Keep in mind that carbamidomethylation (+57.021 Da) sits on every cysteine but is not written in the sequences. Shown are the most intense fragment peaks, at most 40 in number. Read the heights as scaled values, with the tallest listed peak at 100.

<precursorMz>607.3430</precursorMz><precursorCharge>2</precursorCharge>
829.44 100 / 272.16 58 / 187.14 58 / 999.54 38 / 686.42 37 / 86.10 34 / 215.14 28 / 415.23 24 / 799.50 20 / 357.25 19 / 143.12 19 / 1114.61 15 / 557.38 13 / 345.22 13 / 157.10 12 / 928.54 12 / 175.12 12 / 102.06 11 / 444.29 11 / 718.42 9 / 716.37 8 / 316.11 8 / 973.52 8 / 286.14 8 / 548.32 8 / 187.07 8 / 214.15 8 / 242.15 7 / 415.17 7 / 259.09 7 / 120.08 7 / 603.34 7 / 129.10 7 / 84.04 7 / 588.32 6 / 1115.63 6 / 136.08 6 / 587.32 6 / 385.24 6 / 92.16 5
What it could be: {"VGEELEIVGIR": "probable"}
Elemental formula: C53H92N14O18
Calculated mass: 1212.6714 Da
Mass error: +0.0 ppm
Order not shown by the fragments: G9-I10
Fragment matches:
  686.42 y6
  86.10 L/I immonium
  799.50 y7
  1114.61 y10
  557.38 y5
  345.22 y3
  157.10 b2
  928.54 y8
  175.12 y1
  102.06 E immonium
  444.29 y4
  316.11 internal GEE
  286.14 b3
  129.10 a2
  84.04 E-H2O immonium
Further peaks fit a co-eluting peptide: TLGLPEEIVSR [z=2] - b2 215.14, b3 272.16, b4 385.24, y5 603.34, y7 829.44, y9 999.54

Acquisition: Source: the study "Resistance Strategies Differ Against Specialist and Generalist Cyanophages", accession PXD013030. Sample details: organism: Synechococcus; treatment: cyanophage infection. Digest: trypsin. Instrument: Q Exactive; fragmentation: HCD.